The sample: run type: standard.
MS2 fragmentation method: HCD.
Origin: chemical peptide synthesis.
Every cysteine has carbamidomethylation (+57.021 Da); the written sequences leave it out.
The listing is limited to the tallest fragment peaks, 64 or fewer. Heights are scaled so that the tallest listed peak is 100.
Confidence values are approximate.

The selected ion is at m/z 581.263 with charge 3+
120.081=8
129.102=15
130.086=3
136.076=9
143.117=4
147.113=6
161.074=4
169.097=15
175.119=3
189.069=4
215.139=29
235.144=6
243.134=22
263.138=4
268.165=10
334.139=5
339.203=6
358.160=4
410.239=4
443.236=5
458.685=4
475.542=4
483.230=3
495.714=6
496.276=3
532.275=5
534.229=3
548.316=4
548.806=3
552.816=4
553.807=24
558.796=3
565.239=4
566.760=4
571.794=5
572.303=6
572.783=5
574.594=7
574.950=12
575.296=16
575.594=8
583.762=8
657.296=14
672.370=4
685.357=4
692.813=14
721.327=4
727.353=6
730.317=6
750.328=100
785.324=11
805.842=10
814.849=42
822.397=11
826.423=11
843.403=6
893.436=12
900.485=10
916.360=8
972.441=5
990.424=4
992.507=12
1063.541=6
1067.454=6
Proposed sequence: LEDAFVNCKEEMEK
Match probability: 0.99
Calculated monoisotopic mass: 1740.7699 Da
Explained intensity: 47%
Measured neutral mass: 1740.767 Da
Stretches of unproven order: N7-E13
Fragment assignments: 120.081 (immonium F), 129.102 (y1-H2O), 130.086 (y1-NH3), 147.113 (y1), 215.139 (a2), 243.134 (b2), 334.139 (DAF internal), 358.160 (b3), 534.229 (y8^2+), 583.762 (y9^2+), 657.296 (y10^2+), 692.813 (y11^2+), 750.328 (y12^2+), 805.842 (y13-H2O^2+), 814.849 (y13^2+), 1067.454 (y8)